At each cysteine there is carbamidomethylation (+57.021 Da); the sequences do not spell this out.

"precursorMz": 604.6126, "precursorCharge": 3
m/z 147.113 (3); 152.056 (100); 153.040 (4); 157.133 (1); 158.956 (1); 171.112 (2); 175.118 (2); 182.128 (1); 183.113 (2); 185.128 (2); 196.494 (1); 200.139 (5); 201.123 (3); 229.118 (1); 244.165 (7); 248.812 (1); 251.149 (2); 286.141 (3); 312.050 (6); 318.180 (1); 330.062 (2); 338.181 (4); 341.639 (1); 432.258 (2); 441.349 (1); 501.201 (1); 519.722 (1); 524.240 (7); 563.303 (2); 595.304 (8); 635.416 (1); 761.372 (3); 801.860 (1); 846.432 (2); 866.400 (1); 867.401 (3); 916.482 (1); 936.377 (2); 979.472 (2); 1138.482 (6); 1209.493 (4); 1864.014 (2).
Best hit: IGDFGLATTCDNDERK
Estimated confidence: fairly confident
Other candidates: none in contention
Mods: only the fixed ones | Calculated monoisotopic mass: 1810.8156 Da | Precursor mass error: +0.2 ppm | From protein: Serine/threonine-protein kinase plk-2 (plk-2, Q9N2L7) | Protein positions: 175-190 | Order taken from the database: I1-G2, F4-L6, C10-D13, E14-R15
Ions assigned: 147.113: y1; 432.258: y3; 936.377: y7; 1138.482: y9; 1209.493: y10; 171.112: b2; 286.141: b3

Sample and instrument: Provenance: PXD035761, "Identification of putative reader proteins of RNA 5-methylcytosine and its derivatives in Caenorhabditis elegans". The sample originates from Caenorhabditis elegans. Recorded for this sample: material: whole worm lysate, RNA bait pulldown; time: gravid adult; medium: NGM plates with E. coli HB101. Enzymatic digestion was performed using trypsin. Instrument of acquisition: Q Exactive. Note that fragments of known charge are reported as if singly charged.